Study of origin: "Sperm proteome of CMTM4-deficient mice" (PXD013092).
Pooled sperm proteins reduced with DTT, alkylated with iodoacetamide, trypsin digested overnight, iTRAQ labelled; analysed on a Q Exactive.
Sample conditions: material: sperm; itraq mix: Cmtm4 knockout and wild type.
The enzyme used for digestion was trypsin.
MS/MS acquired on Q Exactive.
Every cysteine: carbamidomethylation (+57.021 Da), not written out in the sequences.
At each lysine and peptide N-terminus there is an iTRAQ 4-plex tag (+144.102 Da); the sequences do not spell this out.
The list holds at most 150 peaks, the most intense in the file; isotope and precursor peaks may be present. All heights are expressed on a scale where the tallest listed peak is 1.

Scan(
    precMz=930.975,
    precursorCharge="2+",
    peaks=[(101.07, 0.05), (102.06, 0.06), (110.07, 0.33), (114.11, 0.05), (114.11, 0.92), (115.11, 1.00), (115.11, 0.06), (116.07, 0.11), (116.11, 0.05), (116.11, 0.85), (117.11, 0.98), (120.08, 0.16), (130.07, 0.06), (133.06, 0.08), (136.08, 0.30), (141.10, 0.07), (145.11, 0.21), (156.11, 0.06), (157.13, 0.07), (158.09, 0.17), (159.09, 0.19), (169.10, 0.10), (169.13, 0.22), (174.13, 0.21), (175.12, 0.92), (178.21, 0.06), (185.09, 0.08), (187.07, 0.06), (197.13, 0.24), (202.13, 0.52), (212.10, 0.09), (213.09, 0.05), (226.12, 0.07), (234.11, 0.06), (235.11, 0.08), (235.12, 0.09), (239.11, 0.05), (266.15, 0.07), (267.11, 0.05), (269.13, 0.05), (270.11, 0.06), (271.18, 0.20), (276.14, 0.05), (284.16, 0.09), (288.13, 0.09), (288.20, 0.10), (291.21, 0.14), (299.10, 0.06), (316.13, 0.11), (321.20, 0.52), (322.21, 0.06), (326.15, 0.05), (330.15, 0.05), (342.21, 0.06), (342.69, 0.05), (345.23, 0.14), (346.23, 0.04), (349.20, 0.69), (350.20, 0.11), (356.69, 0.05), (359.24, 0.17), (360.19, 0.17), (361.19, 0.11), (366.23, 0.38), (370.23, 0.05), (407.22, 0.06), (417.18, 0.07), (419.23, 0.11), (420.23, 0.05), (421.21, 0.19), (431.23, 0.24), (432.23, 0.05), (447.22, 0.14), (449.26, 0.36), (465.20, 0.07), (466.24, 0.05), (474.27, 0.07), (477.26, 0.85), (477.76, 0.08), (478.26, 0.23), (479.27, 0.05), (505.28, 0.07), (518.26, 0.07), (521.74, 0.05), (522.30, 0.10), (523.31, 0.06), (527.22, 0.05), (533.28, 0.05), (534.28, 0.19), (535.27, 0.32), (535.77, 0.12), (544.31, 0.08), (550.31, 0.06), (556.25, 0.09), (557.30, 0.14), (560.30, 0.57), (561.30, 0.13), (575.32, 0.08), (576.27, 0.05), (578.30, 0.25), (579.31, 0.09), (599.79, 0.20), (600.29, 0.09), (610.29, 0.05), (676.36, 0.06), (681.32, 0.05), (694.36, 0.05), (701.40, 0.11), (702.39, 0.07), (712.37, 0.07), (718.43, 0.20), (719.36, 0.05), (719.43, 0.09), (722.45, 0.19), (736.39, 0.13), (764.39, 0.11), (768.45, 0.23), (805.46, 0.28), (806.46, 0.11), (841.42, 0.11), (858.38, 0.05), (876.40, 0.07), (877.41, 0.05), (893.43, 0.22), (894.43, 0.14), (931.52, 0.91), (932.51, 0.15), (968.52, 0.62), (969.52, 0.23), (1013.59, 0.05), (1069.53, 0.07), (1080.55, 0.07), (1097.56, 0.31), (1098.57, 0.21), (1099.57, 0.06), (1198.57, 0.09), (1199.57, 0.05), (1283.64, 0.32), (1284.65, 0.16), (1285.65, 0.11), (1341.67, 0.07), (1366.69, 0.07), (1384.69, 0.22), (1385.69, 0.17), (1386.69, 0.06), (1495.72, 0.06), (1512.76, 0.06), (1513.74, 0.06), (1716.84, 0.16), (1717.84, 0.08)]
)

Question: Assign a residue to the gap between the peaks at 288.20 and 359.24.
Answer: The spacing comes out at 71.04. That corresponds to alanine (A), residue mass 71.04.

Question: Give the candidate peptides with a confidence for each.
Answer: GFQTWEYSPVYAIR 0.99

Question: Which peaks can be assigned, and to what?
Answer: 101.07 [immonium Q] | 102.06 [immonium E] | 114.11 [tag reporter] | 114.11 [tag reporter] | 115.11 [tag reporter] | 115.11 [tag reporter] | 116.11 [tag reporter] | 116.11 [tag reporter] | 117.11 [tag reporter] | 120.08 [immonium F] | 136.08 [immonium Y] | 145.11 [whole tag] | 158.09 [y1-NH3+] | 159.09 [immonium W] | 169.13 [int. PV-CO] | 174.13 [a1+] | 175.12 [y1+] | 185.09 [int. SP] | 197.13 [int. PV] | 202.13 [b1+] | 235.11 [int. YA] | 266.15 [int. SPV-H2O] | 271.18 [y2-NH3+] | 276.14 [int. FQ] | 284.16 [int. SPV] | 288.13 [int. TW] | 288.20 [y2+] | 316.13 [int. WE] | 321.20 [a2+] | 322.21 [a2+ isotope] | 342.21 [y3-NH3+] | 349.20 [b2+] | 350.20 [b2+ isotope] | 359.24 [y3+] | 360.19 [int. PVY] | 417.18 [int. TWE] | 431.23 [int. PVYA] | 432.23 [int. PVYA isotope] | 447.22 [int. YSPV] | 449.26 [a3+] | 477.26 [b3+] | 478.26 [b3+ isotope] | 479.27 [b3+ 2nd isotope] | 505.28 [y4-NH3+] | 522.30 [y4+] | 523.31 [y4+ isotope] | 544.31 [int. PVYAI] | 550.31 [a4+] | 560.30 [b4-H2O+] | 561.30 [b4-H2O+ isotope] | 578.30 [b4+] | 579.31 [b4+ isotope] | 701.40 [y6-NH3+] | 718.43 [y6+] | 719.43 [y6+ isotope] | 736.39 [a5+] | 764.39 [b5+] | 805.46 [y7+] | 806.46 [y7+ isotope] | 876.40 [b6-NH3+] | 877.41 [b6-NH3+ isotope] | 893.43 [b6+] | 894.43 [b6+ isotope] | 968.52 [y8+] | 969.52 [y8+ isotope] | 1097.56 [y9+] | 1098.57 [y9+ isotope] | 1099.57 [y9+ 2nd isotope] | 1283.64 [y10+] | 1284.65 [y10+ isotope] | 1285.65 [y10+ 2nd isotope] | 1366.69 [y11-H2O+] | 1384.69 [y11+] | 1385.69 [y11+ isotope] | 1386.69 [y11+ 2nd isotope] | 1495.72 [y12-NH3+] | 1512.76 [y12+]

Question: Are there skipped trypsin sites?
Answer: No.

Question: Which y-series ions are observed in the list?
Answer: y1, y2, y3, y4, y6, y7, y8, y9, y10, y11 and y12.

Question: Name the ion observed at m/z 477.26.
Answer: The peak at m/z 477.26 is assigned to b3+, which represents the first 3 residues (GFQ), charge 1+.

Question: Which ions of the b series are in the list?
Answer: b1, b2, b3, b4, b5 and b6.